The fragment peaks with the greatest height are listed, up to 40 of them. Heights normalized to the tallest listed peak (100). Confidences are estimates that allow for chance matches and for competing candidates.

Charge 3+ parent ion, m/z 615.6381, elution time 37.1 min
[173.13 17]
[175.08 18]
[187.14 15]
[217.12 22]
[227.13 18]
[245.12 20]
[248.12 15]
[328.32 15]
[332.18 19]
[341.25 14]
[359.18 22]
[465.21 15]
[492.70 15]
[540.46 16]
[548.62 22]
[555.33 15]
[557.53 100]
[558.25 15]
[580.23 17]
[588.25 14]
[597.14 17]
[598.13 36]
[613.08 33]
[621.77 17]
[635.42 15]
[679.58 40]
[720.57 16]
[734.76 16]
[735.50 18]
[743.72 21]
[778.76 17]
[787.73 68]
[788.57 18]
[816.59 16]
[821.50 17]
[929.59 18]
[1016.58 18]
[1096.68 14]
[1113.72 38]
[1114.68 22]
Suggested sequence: GDVSEDEPSLGRLNQTK (0.99)
Elemental formula: C75H125N23O31
Calculated mass: 1843.8912 Da
Mass error: +0.7 ppm
Bond coverage: 10 of 16
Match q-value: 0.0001
From protein: mRNA cap guanine-N(7) methyltransferase (Rnmt, Q9D0L8)
Organism: Mus musculus
Residues the ladder does not order: G1-D2, D6-E7, G11-N14, T16-K17
Annotated peaks:
* 173.13 = b2+
* 248.12 = y2+
* 341.25 = b4-H2O+
* 359.18 = b4+
* 465.21 = y8++
* 557.53 = y10++
* 613.08 = b12-H2O++ or y11-H2O++
* 621.77 = b12++ or y11++
* 679.58 = y12++
* 735.50 = b14++
* 787.73 = y14++
* 816.59 = y7+
* 929.59 = y8+
* 1016.58 = y9+
* 1096.68 = y10-NH3+
* 1113.72 = y10+
* 1114.68 = y10+ isotope

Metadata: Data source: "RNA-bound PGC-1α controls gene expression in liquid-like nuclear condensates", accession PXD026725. The biological material was derived from Mus musculus. The study asks how the C-terminal domain of the transcriptional coactivator PGC-1α binds RNA and assembles protein complexes in muscle cells. Recombinant His-tagged PGC-1α CTD was used to pull down interacting proteins from C2C12 myotube nuclear extracts, with or without RNase treatment, against no-bait controls; TMT proteomics was also performed. The proteins had been digested by trypsin. Fragment tolerance: 0.5 m/z.